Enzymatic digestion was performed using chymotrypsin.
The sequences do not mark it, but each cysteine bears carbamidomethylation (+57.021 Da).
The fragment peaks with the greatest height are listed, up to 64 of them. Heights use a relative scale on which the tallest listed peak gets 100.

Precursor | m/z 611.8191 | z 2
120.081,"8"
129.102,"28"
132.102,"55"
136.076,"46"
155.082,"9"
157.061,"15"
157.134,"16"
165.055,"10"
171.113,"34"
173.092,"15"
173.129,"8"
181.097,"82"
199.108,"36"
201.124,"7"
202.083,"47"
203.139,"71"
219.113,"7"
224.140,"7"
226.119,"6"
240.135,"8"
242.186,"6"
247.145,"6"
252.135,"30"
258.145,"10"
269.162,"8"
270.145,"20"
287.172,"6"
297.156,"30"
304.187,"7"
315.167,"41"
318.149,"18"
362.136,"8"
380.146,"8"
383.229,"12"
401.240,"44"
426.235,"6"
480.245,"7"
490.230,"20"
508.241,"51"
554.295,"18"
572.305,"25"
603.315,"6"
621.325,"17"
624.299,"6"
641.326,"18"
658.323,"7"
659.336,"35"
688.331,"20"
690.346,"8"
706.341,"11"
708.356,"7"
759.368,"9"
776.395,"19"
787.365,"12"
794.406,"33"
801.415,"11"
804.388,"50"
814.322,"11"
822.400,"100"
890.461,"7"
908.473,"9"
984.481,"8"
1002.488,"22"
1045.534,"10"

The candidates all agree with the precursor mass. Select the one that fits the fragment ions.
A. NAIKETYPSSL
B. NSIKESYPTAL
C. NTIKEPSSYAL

B; NSIKESYPTAL.

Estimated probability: 0.99
Annotated peaks: 822.400 -> b7 | 181.097 -> internal PT-H2O | 203.139 -> y2 | 132.102 -> y1 | 508.241 -> internal KESY | 804.388 -> b7-H2O | 202.083 -> b2 | 136.076 -> imm. Y | 401.240 -> y4 | 315.167 -> b3 | 199.108 -> internal PT | 659.336 -> b6 | 171.113 -> internal PT-CO | 794.406 -> a7 | 252.135 -> internal PTA-H2O | 297.156 -> b3-H2O | 572.305 -> b5 | 1002.488 -> b9-H2O | 270.145 -> internal PTA | 554.295 -> b5-H2O | 641.326 -> b6-H2O | 173.092 -> internal TA | 383.229 -> y4-H2O | 258.145 -> internal KE | 155.082 -> internal TA-H2O | 908.473 -> y8 | 240.135 -> internal KE-H2O | 362.136 -> internal ESY-H2O | 380.146 -> internal ESY | 173.129 -> internal SI-CO | 890.461 -> y8-H2O | 201.124 -> internal SI | 304.187 -> y3 | 287.172 -> a3 | 426.235 -> b4-NH3 | 242.186 -> internal IK